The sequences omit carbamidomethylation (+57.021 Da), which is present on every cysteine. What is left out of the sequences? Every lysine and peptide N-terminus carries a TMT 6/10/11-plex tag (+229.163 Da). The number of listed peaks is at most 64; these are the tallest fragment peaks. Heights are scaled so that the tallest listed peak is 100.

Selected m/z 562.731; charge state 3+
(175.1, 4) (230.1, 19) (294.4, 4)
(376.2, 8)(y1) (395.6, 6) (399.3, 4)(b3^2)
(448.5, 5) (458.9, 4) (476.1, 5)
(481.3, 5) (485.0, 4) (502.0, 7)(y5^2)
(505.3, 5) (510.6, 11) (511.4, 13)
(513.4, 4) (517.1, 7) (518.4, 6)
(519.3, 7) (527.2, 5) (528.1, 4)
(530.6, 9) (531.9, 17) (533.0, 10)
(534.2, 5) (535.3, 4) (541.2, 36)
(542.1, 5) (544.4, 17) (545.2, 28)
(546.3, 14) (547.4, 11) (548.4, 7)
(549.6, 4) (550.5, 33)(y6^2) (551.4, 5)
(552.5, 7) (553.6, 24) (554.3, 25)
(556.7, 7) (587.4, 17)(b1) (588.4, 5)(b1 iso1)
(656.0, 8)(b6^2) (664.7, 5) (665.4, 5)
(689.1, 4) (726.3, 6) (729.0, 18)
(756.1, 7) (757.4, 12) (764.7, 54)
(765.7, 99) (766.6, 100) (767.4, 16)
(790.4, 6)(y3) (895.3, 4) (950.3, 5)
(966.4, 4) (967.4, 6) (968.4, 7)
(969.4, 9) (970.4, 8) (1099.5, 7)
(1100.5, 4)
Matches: {"KPLVGKK": "90%"}
Chemical formula: C68[13C]16H148N14[15N]4O16
Calculated monoisotopic mass: 1685.1739 Da
Protein: Large ribosomal subunit protein uL4 (RPL4, P36578)
Location: 394-400
Taxon: Homo sapiens

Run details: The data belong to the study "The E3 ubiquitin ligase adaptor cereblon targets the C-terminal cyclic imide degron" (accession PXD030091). Species in the dataset: Homo sapiens and Bos taurus. Conditions of this sample: strain: MM.1S; material: cells. The proteins were cleaved with trypsin. Recorded with CID fragmentation (instrument: Orbitrap Fusion Lumos). Expect fragment mass errors of up to 0.5 m/z.